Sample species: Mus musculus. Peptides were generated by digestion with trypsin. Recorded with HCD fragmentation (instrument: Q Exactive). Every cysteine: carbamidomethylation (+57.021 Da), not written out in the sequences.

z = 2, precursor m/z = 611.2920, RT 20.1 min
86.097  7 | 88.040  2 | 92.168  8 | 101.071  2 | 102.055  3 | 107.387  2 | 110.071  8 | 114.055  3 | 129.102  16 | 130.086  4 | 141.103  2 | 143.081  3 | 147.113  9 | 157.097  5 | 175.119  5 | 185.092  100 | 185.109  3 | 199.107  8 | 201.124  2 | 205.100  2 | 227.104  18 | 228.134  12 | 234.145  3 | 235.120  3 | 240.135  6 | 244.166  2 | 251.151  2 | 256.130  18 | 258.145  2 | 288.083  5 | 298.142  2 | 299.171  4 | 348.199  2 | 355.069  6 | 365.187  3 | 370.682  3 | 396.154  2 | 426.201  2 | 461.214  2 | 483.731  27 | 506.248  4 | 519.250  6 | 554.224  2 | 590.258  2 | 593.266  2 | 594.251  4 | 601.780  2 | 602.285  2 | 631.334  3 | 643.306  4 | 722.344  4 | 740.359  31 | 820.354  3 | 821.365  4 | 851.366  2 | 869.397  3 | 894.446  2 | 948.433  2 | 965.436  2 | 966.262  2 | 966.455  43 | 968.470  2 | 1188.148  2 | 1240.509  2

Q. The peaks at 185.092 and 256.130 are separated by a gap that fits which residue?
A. For a gap of 71.038, the match is alanine (A), with residue mass 71.037.

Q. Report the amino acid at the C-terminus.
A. K = lysine.

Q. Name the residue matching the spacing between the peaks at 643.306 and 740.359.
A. Delta = 97.053; match: proline (P) (residue mass 97.053).

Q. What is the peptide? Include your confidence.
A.
#1 [Acetyl]-AAAPEPHETEK, 99%

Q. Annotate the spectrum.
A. 102.06 immonium E; 110.07 immonium H; 114.06 b1; 129.10 y1-H2O; 130.09 y1-NH3; 143.08 int(AA); 147.11 y1; 157.10 a2; 185.09 b2; 199.11 int(PE-CO); 227.10 int(PE); 228.13 a3; 235.12 int(PH); 240.14 int(AAP); 256.13 b3; 258.15 y2-H2O; 298.14 int(APE); 370.68 y6^2+; 426.20 y7-H2O^2+; 461.21 int(PEPH); 483.73 y8^2+; 506.25 y4; 519.25 y9^2+; 590.26 int(PEPHE); 594.25 int(PHETE); 602.29 precursor-H2O^2+; 643.31 y5; 722.34 y6-H2O; 740.36 y6; 869.40 y7; 966.46 y8